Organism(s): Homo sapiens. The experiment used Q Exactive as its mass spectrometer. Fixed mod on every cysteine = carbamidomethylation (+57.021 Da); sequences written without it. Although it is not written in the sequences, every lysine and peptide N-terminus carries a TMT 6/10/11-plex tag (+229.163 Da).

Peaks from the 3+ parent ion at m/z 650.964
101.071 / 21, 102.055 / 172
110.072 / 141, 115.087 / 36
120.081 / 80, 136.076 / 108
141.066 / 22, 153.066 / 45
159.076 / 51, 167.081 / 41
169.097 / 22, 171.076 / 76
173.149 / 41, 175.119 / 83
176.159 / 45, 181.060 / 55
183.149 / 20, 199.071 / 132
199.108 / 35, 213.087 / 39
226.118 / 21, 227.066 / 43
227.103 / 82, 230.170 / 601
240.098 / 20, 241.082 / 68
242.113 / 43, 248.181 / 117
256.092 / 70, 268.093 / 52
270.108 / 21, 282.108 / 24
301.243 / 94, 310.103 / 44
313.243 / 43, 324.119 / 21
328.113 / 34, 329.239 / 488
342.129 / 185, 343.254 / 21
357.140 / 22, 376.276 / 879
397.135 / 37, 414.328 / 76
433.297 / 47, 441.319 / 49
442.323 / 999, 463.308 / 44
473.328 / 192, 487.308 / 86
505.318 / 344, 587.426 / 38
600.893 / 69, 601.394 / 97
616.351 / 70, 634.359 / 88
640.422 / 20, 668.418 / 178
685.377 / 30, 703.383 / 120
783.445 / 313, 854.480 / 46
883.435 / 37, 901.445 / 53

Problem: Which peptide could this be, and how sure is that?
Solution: VIPEDAS[+79.9663]ES[+79.9663]EEK
Conf.: 99%

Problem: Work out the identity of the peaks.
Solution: y1 at 376.276 | y2 at 505.318 | y3 at 634.359 | b1 at 329.239 | b2 at 442.323 | b4 at 668.418 | b5 at 783.445 | b6 at 854.480 | y2-H2O at 487.308 | y3-H2O at 616.351 | y4-H3PO4 at 703.383 | a1 at 301.243 | a2 at 414.328 | a4 at 640.422 | internal-PE-CO at 199.108 | internal-PE at 227.103 | internal-PED-H2O at 324.119 | internal-PED at 342.129 | imm E at 102.055 | intact tag at 230.170

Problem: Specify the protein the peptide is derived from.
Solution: Activity-dependent neuroprotector homeobox protein (ADNP, Q9H2P0), residues 915 to 926.

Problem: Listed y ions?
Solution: y1, y2 and y3.

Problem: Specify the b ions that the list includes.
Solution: b1, b2, b4, b5 and b6.